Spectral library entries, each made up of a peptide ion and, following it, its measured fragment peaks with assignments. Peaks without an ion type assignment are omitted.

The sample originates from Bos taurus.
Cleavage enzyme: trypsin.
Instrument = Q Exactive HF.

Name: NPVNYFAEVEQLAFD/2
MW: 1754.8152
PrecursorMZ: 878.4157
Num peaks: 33
136.076 19 immonium Y
185.128 8 int. LA
191.118 38 int. FA-28
201.087 7 int. AE
201.123 10 int. EV-28
212.103 12 b2
214.155 8 int. QL-28
219.112 30 int. FA
229.119 35 int. EV
240.098 47 int. EQ-18
242.150 14 int. QL
258.109 46 int. EQ
281.113 82 y2
311.172 20 b3
313.186 9 int. QLA
352.149 7 y3
357.176 24 int. VEQ
408.187 9 b4-17
425.213 13 b4
474.235 10 int. PVNY
571.249 11 b5-17
588.276 24 b5
692.334 7 int. PVNYFA
718.317 10 b6-17
735.346 24 b6
789.354 18 b7-17
806.380 30 b7
935.423 100 b8
1016.488 8 b9-18
1017.475 20 b9-17
1034.491 67 b9
1163.537 22 b10
1291.588 23 b11
Assignment confidence: near certain

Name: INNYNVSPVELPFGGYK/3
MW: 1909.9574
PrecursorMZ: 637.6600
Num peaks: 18
136.076 59 immonium Y
147.113 26 y1
228.134 18 b2
278.114 14 int. GGY
326.170 24 int. PVE
334.673 16 y6^2+
377.180 10 int. YNV
392.154 15 int. NNY
424.216 19 y4
571.288 15 y5
619.287 21 b5
668.340 100 y6
701.314 10 b6-17
718.343 16 b6
781.416 20 y7
892.459 15 y8-18
910.463 38 y8
1106.581 24 y10
Assignment confidence: near certain

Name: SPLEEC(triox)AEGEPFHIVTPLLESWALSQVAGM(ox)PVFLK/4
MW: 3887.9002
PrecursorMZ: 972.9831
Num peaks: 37
298.176 13 b3
324.227 11 int. PLL
344.199 12 int. PVF
382.189 10 int. PFH
407.266 72 y3
425.278 11 int. TPLL
427.218 30 b4
453.271 19 int. PLLE
469.227 17 int. PLEE
540.304 13 int. PLLES
556.260 38 b5
594.338 19 int. PFHIV
603.387 94 y5
691.260 24 int. PLEEC(triox)A
695.384 24 int. PFHIVT
707.256 30 b6
743.442 25 y7-64
750.425 13 y6
778.295 65 b7
807.441 81 y7
878.480 100 y8
881.453 13 y16-17^2+
907.331 37 b8
913.548 16 y9-64
964.347 14 b9
977.553 50 y9
1088.583 14 y10-17
1093.391 24 b10
1105.598 18 y10
1128.638 11 y11-64
1192.639 47 y11
1305.729 17 y12
1376.786 11 y13
1686.730 26 b15
1769.755 10 b16-18
1770.750 13 b16-18 isotope
1787.773 23 b16
Assignment confidence: very likely

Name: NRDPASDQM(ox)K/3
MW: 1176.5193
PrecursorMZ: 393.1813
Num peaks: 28
84.045 19 immonium Q-17
84.081 47 immonium K-17
87.056 8 a1
88.040 9 immonium D
101.071 17 immonium Q
129.102 59 y1-18
130.086 6 y1-17
147.113 15 y1
193.593 8 b3^2+
230.150 8 y2-64
242.118 16 b4^2+
294.147 11 y2
312.638 6 y5^2+
331.123 11 int. SDQ
368.165 6 b3-18
369.151 5 b3-17
386.171 100 b3
387.673 6 y7-18^2+
404.197 10 y3-18
405.178 10 y3-17
422.203 8 y3
473.236 11 y4-64
483.232 72 b4
526.275 6 a5
537.233 15 y4
554.269 23 b5
560.268 40 y5-64
624.265 52 y5
Assignment confidence: near certain